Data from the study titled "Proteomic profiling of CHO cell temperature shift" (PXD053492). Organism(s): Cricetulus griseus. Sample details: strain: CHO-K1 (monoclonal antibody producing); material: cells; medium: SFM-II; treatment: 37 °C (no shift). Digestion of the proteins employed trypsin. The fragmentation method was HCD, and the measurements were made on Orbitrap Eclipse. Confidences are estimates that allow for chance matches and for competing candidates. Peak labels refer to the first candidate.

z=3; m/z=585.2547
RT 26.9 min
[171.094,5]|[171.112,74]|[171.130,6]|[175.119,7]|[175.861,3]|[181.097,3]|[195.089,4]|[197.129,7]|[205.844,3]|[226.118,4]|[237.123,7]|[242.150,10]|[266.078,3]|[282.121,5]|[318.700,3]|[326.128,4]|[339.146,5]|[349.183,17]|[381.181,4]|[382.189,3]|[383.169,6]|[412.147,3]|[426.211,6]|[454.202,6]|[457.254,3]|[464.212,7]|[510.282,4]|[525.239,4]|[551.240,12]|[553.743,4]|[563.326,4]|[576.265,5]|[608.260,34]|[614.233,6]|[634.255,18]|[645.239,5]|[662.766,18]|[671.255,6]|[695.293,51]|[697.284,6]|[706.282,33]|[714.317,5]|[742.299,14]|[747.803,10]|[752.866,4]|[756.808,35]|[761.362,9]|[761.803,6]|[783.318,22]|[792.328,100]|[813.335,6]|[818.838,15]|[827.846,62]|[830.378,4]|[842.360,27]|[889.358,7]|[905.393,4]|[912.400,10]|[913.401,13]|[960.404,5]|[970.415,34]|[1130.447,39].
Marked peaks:
mz,ion
792.328,y16 2+
171.112,b2
827.846,y17 2+
695.293,y7
1130.447,y11
756.808,y15 2+
608.260,y6
970.415,y10
706.282,y14 2+
842.360,y8
783.318,y16-H2O 2+
634.255,y12 2+
662.766,y13 2+
349.183,y3
818.838,y17-H2O 2+
913.401,y9
551.240,y5
912.400,b10
242.150,b3
747.803,y15-H2O 2+
175.119,y1
464.212,y4
697.284,y14-H2O 2+
383.169,TSGH internal
339.146,y7-H2O 2+
282.121,SGH internal
195.089,GH internal
Assignment: VAATSGHC(+57.02)GAFSGSDSSR
Chance of being right: 99%
Modifications: carbamidomethylation on C8 | Formula: C69H108N24O28S | Explained intensity: 79% | Measured neutral mass: 1752.742 Da